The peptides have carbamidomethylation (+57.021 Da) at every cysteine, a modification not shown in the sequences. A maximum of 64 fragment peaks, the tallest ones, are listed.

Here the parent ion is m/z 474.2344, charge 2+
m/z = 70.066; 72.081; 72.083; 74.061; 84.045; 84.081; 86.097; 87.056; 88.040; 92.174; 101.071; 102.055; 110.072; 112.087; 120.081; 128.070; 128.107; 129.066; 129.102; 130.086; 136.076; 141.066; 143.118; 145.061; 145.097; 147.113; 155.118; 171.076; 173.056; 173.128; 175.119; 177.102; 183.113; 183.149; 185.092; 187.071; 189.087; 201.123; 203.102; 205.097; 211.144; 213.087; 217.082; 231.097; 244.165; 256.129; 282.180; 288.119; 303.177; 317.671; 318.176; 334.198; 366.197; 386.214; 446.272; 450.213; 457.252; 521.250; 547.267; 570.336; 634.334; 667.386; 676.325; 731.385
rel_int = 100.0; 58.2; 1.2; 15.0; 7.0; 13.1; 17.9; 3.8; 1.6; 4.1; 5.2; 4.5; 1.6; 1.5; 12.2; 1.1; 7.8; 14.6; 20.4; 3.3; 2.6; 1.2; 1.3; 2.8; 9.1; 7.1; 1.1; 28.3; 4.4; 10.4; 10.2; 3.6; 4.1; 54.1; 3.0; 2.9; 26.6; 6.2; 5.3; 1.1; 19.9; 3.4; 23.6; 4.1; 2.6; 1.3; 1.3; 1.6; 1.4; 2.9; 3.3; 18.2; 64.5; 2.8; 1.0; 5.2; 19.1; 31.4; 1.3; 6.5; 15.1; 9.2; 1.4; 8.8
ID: TDPLAM[Oxidation]QR (0.99)
PTMs: oxidation on M6 | Elemental formula: C38H66N12O14S | Monoisotopic mass: 946.4542 Da | Error: +0.0 ppm | Cleavages seen: 6 of 7 | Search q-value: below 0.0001 | Source protein: Chaperone protein DnaK (dnaK, B6EKA1) | Species: Aliivibrio salmonicida | Measured neutral mass: 946.454 Da
Peak annotations: 70.07 = immonium P, 366.20 = y6(2+), 183.15 = int PL-28, 521.25 = y4, 189.09 = a2, 217.08 = b2, 211.14 = int PL, 457.25 = y4-64, 334.20 = y6-64(2+), 86.10 = immonium L/I, 634.33 = y5, 74.06 = a1, 175.12 = y1, 667.39 = y6-64, 731.39 = y6, 84.05 = immonium Q-17, 570.34 = y5-64, 450.21 = y3, 101.07 = immonium Q, 213.09 = int DP, 185.09 = int DP-28, 317.67 = y5(2+), 386.21 = y3-64, 88.04 = immonium D, 112.09 = immonium R-17, 303.18 = y2, 282.18 = int PLA

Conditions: Derived from Aliivibrio salmonicida LFI1238. Peptides were generated by digestion with trypsin. Setup: Q Exactive, HCD.